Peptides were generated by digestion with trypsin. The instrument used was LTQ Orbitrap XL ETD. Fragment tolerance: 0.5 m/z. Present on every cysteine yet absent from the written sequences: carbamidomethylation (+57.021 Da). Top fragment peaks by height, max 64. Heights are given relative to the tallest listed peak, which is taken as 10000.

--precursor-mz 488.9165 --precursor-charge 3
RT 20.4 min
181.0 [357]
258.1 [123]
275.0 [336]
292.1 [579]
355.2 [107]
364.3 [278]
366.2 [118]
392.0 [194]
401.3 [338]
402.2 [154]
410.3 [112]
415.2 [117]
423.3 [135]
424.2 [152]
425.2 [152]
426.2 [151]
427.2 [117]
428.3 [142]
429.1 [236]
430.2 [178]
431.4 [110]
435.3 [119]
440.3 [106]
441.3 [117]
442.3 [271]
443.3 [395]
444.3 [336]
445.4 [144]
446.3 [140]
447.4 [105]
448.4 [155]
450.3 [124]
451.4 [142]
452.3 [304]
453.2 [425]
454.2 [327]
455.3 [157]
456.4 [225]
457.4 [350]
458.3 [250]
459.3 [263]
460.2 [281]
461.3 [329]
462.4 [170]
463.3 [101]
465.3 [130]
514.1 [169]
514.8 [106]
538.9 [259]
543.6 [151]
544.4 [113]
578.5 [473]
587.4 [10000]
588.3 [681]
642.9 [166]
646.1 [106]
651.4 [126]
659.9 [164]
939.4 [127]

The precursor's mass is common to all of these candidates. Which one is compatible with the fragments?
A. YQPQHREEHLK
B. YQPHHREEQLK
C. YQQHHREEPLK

B (YQPHHREEQLK). Count of matched b and y ions: 6 for A, 9 for B and 5 for C.

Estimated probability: 99%
Peaks accounted for: b2-NH3 = 275.0, b2 = 292.1, y7-H2O++ = 461.3, y8++ = 538.9, y9-H2O++ = 578.5, y9++ = 587.4